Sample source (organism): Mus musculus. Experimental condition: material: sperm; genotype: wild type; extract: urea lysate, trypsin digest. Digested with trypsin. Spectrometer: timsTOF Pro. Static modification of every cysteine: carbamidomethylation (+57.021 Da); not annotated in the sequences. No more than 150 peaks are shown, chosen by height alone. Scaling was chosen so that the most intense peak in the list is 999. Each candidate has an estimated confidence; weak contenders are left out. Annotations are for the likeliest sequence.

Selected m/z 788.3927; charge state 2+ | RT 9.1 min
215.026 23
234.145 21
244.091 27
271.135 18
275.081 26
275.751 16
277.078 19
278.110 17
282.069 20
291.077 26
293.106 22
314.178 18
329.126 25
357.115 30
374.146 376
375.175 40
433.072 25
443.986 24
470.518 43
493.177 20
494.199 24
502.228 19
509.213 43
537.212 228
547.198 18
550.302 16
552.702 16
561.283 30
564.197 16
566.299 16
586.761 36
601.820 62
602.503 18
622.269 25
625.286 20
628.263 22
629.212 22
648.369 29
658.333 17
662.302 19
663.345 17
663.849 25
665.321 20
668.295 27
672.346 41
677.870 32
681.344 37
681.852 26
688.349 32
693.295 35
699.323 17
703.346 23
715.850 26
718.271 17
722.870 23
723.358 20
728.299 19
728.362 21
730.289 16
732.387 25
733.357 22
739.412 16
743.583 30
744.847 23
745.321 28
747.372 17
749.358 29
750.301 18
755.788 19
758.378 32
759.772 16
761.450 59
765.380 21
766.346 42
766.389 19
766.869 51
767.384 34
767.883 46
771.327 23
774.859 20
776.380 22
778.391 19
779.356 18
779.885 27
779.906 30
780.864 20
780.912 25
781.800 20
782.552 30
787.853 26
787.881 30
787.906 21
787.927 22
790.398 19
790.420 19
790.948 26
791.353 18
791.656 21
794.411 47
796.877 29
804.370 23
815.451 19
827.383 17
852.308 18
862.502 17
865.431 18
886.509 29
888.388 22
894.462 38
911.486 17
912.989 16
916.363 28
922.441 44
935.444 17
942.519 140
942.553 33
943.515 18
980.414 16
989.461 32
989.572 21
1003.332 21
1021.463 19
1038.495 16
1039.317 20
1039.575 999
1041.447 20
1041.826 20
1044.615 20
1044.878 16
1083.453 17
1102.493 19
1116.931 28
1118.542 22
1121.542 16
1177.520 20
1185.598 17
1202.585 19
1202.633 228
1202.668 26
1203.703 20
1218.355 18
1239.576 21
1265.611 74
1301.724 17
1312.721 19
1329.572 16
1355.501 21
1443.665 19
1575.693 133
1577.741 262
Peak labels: 275.081 b2, 357.115 b3-NH3, 374.146 b3, 509.213 a4, 537.212 b4, 601.820 y11++, 672.346 y6-NH3, 779.885 p-NH3++, 942.519 y9, 943.515 y9 iso1, 1039.575 y10, 1102.493 b10, 1185.598 y11-NH3, 1202.633 y11
ID: CNVYPGPVQSDIVK, probability 0.80; alternatively none of these, probability 0.20
Observed mass: 1574.771 Da